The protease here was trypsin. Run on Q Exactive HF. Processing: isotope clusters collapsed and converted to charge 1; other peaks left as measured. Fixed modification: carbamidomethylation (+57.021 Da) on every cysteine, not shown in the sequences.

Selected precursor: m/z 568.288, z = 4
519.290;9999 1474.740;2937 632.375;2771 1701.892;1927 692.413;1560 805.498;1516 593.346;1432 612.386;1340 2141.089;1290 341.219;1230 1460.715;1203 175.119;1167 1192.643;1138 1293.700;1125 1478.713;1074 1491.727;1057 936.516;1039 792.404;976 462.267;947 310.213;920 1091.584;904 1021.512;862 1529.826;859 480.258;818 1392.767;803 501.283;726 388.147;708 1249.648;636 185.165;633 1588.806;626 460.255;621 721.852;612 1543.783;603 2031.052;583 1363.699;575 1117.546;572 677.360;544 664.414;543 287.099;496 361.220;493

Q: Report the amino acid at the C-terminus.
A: That is arginine (R).

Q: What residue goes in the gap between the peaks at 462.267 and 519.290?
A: A difference of 57.023 is observed; it matches glycine (G), residue mass 57.021.

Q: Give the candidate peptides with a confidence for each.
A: DKHVIVIGGGDTGNDCIGTSVR
Confidence in the match: 99%

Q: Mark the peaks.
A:
175.119,y1
361.220,y3
462.267,y4
519.290,y5
632.375,y6
792.404,y7
480.258,b4
593.346,b5
692.413,b6
805.498,b7
1091.584,b11
1192.643,b12
1249.648,b13
1363.699,b14
1478.713,b15
501.283,y5-18
1460.715,b15-18
664.414,a6
287.099,internal-GND
388.147,internal-DTGN

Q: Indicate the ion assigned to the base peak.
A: Identity of m/z 519.290: y5 - the last 5 residues (GTSVR), charge 1+.